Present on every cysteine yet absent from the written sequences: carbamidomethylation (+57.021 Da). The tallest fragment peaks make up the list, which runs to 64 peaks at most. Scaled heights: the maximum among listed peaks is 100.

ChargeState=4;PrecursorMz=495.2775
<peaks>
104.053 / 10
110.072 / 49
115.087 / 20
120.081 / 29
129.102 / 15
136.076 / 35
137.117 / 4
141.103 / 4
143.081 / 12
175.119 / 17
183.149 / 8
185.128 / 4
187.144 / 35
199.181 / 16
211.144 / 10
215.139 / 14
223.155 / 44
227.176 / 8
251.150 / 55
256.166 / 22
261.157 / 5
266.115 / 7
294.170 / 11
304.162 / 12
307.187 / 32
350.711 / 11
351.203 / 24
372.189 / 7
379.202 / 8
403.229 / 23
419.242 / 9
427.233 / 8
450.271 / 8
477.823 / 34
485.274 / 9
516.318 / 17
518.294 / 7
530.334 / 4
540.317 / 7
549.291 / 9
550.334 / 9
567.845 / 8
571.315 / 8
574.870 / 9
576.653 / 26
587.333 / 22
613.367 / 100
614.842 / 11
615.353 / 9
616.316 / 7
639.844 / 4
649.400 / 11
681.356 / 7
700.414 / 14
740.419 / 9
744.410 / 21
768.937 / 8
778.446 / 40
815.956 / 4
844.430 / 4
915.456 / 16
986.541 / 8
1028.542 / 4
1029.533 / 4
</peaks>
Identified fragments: 261.157 y2, 518.294 y4, 681.356 y5, 844.430 y6, 915.456 y7, 1028.542 y8, 571.315 y9 2+, 639.844 y10 2+, 815.956 y14 2+, 576.653 y15 3+, 251.150 b2, 587.333 b6, 294.170 b6 2+, 700.414 b7, 350.711 b7 2+, 419.242 b8 2+, 567.845 b11 2+, 129.102 y1-H2O, 372.189 y3-H2O, 223.155 a2, 256.166 int(AAL), 450.271 int(PPAAL), 110.072 H immonium, 136.076 Y immonium
Shortlist: {"HLPPAALHLIAYYKENK": "99%"}
Mods: none | Calculated mass: 1977.0836 Da | Error: -1.4 ppm | Intensity explained: 38% | Neutral mass: 1977.081 Da

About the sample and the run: Organism: Homo sapiens. The sample: strain: Jurkat; extract: K-GG peptide immunoprecipitation; method: SILAC triple labelling (light/medium/heavy), basic reversed-phase fractionation; fraction: basic reversed-phase fraction 2. Enzyme: trypsin. The experiment used HCD for fragmentation.